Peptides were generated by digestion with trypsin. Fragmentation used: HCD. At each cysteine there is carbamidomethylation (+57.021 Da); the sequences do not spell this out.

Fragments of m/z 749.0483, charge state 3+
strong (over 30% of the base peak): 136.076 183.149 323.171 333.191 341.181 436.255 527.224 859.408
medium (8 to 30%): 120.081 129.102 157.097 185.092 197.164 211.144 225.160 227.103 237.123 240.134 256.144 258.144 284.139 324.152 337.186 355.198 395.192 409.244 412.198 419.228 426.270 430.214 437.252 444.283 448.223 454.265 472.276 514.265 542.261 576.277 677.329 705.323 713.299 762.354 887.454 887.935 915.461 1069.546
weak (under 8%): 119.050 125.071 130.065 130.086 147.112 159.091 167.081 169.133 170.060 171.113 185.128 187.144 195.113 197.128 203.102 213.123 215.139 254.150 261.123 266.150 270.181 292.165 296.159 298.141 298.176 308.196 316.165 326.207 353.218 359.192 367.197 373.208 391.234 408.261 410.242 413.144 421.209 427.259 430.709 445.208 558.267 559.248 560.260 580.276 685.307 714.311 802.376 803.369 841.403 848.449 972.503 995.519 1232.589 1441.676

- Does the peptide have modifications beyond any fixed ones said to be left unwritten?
  No.

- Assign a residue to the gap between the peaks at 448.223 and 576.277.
  Gap 128.054: glutamine (Q), residue mass 128.059.

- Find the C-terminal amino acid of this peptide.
  Lysine, symbol K.

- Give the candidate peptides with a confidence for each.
  GVTTLPPEAFYPIPWQDWK (very high)

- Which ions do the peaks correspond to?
  859.41 y6; 136.08 immonium Y; 527.22 internal PWQD; 333.19 y2; 341.18 b4-H2O; 183.15 internal LP-CO; 129.10 a2; 705.32 internal PPEAFY; 1069.55 y8; 120.08 immonium F; 454.27 b5-H2O; 284.14 internal PW; 185.09 internal TT-H2O; 395.19 internal PPEA; 157.10 b2; 542.26 internal PPEAF; 412.20 internal PWQ; 240.13 b3-H2O; 256.14 internal PW-CO; 444.28 a5; 258.14 b3; 409.24 internal TLPP; 211.14 internal LP; 762.35 y5; 713.30 internal PWQDW; 576.28 y4; 448.22 y3; 227.10 internal PE; 472.28 b5; 159.09 immonium W; 298.14 internal PEA; 195.11 internal PP; 559.25 y4-NH3; 147.11 y1; 316.17 y2-NH3; 558.27 y4-H2O; 995.52 b10-H2O; 130.09 y1-NH3; 359.19 b4; 187.14 internal TL-CO; 445.21 internal PEAF; 841.40 y6-H2O; 197.13 internal TL-H2O; 215.14 internal TL; 261.12 internal YP; 308.20 internal LPP; 848.45 b9-H2O; 203.10 internal TT

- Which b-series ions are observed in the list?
  b2, b3, b4 and b5.

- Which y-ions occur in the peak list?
  y1, y2, y3, y4, y5, y6 and y8.